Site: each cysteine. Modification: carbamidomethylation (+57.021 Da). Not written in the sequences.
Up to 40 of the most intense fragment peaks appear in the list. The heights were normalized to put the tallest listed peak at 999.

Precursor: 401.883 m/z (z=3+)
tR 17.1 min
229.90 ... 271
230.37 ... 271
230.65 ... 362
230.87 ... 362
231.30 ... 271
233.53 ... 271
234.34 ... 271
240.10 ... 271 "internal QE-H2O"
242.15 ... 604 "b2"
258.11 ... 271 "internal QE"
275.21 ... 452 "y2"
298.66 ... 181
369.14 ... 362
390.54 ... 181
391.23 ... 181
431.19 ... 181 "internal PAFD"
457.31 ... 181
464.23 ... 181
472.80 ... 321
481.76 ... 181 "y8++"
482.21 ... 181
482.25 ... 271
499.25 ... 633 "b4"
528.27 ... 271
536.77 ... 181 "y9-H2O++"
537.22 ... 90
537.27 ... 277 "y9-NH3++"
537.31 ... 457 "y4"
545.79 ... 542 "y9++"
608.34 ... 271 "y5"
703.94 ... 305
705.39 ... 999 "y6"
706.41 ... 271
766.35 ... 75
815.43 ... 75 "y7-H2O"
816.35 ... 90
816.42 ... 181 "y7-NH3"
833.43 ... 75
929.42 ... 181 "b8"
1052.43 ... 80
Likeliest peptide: LQEQPAFDKK
Match probability: 99%
Other possibilities: n/a
Modified residues: none
Monoisotopic mass: 1202.6295 Da
Explained intensity: 52%
Backbone bonds with an ion: 6 of 9
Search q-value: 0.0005
Source protein: Translationally-controlled tumor protein homolog (LOC101513092, A0A1S2XDZ4)
Position in protein: 75-84
Observed mass: 1202.627 Da
Order not shown by the fragments: E3-Q4, F7-D8

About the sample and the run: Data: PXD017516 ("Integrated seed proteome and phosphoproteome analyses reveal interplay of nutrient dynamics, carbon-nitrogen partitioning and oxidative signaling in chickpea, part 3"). Sample from Cicer arietinum. Protein cleavage by trypsin. MS used: TripleTOF 6600.